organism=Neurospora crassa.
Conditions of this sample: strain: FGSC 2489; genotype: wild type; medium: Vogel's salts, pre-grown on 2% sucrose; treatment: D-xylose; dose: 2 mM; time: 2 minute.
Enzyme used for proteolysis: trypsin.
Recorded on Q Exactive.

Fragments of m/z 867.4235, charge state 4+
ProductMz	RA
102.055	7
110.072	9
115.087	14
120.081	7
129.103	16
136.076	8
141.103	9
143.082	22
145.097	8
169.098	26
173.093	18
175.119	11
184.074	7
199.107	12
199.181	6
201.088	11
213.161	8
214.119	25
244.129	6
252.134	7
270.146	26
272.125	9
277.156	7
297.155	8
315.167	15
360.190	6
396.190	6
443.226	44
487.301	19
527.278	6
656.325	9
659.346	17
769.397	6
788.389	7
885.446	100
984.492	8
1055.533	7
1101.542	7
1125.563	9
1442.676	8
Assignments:
- y8, 885.446
- y8++, 443.226
- PA internal, 169.098
- ATP internal, 270.146
- b3, 214.119
- b2, 143.082
- y4, 487.301
- AT internal, 173.093
- y6, 659.346
- b4, 315.167
- a2, 115.087
- TP internal, 199.107
- AE internal, 201.088
- y1, 175.119
- PA-CO internal, 141.103
- AEA internal, 272.125
- b4-H2O, 297.155
- AT-CO internal, 145.097
- ATP-H2O internal, 252.134
- y7, 788.389
- imm(E), 102.055
- AAT internal, 244.129
Candidates, best first:
* AAATPATPSESVEEQITKAEAEAEAVPEGDSKPR (confidence 0.90)
Calculated mass: 3465.6747 Da | Error: -2.8 ppm | Backbone bonds with an ion: 8 of 33 | Source protein: Mitochondrial intermembrane space import and assembly protein 40 (mia-40, Q7S3S2) | Residues: 119-152 | Species: Neurospora crassa | Order not fixed by the main ion series: P5-V26, G29-D30, S31-P33